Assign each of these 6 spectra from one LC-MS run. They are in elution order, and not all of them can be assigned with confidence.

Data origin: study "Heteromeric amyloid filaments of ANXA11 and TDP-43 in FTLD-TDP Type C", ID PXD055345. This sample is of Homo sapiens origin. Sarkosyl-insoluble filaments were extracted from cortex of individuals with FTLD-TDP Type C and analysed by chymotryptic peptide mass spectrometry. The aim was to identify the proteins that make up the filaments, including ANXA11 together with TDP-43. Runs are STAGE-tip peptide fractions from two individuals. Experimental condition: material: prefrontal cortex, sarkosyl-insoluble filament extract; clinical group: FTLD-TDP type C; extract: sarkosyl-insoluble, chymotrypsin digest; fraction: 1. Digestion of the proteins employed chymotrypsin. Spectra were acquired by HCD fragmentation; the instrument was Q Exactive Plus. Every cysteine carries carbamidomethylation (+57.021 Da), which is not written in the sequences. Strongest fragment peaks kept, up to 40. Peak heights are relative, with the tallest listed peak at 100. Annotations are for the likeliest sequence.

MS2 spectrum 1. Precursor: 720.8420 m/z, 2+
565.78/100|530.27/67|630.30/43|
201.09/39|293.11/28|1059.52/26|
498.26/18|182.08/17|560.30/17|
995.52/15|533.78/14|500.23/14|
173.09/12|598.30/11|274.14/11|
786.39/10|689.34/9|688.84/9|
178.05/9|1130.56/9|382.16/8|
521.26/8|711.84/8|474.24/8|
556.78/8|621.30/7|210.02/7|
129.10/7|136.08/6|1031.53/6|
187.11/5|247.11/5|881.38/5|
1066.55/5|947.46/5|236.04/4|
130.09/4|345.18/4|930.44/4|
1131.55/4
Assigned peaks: no assignments
Rank 1: unassigned

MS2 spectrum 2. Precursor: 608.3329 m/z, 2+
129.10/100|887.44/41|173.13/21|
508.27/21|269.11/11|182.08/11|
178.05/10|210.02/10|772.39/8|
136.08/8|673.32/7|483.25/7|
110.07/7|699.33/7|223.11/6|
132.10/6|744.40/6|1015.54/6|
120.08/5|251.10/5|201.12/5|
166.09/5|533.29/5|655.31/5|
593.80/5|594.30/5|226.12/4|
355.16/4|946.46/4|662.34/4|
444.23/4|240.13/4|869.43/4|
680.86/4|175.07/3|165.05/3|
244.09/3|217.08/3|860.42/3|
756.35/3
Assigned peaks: 887.44 = y8; 173.13 = a2; 508.27 = y9 2+; 483.25 = int(KPQE); 699.33 = int(PQEKSE); 132.10 = y1; 1015.54 = y9; 201.12 = b2; 533.29 = y5; 355.16 = int(PQE); 662.34 = y6; 444.23 = y8 2+; 869.43 = y8-H2O
Rank 1: SIKPQEKSEGL (prob. 95%)
PTMs: none
Chemical formula: C52H90N14O19
Taxon: Homo sapiens

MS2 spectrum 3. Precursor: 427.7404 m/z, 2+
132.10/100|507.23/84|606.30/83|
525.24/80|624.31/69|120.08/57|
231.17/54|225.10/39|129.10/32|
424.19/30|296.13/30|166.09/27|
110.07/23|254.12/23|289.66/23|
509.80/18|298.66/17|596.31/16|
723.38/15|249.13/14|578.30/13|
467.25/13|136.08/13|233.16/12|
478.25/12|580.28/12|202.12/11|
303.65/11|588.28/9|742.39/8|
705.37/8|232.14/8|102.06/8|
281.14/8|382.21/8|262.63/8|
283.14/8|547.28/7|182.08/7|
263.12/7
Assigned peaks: 132.10 = y1; 507.23 = b5-H2O; 606.30 = b6-H2O; 525.24 = b5; 624.31 = b6; 231.17 = y2; 225.10 = b2; 424.19 = b4; 296.13 = b3; 110.07 = immonium H; 254.12 = b5-H2O 2+; 596.31 = a6; 723.38 = b7; 303.65 = b6-H2O 2+; 705.37 = b7-H2O; 263.12 = b5 2+
Rank 1: SHAQTVVL (prob. 95%)
PTMs: none
Chemical formula: C37H63N11O12

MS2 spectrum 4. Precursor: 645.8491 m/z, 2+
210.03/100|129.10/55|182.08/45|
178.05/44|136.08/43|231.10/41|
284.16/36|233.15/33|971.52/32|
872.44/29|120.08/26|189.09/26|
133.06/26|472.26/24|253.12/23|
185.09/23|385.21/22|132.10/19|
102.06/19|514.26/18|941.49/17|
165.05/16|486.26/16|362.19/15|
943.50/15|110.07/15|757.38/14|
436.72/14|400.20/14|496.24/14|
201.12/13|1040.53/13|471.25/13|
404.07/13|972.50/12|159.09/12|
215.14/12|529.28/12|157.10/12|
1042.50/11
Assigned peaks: 233.15 = y2; 971.52 = b8; 872.44 = b7; 132.10 = y1; 102.06 = immonium E; 486.26 = b8 2+; 436.72 = b7 2+; 1040.53 = b9-H2O; 215.14 = y2-H2O
Rank 1: REKDLTEVSTL (prob. 95%)
PTMs: none
Chemical formula: C54H95N15O21
Taxon: Homo sapiens

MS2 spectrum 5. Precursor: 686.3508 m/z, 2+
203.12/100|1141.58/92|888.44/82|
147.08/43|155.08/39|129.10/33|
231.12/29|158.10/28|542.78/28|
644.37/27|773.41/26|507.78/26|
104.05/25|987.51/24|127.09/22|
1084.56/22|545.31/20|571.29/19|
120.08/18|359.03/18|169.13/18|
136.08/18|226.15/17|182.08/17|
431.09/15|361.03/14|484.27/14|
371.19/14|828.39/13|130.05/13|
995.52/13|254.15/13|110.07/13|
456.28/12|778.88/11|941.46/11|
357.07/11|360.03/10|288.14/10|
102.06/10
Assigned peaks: no assignments
Rank 1: unknown

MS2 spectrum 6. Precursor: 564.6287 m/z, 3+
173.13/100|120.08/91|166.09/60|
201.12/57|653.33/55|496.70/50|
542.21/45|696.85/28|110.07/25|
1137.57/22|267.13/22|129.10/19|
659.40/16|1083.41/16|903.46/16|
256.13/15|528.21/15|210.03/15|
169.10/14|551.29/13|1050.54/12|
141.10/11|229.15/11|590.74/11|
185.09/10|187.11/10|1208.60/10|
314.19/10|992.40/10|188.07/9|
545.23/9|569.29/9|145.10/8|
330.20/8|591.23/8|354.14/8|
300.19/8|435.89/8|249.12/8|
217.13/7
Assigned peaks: no assignments
Rank 1: no confident match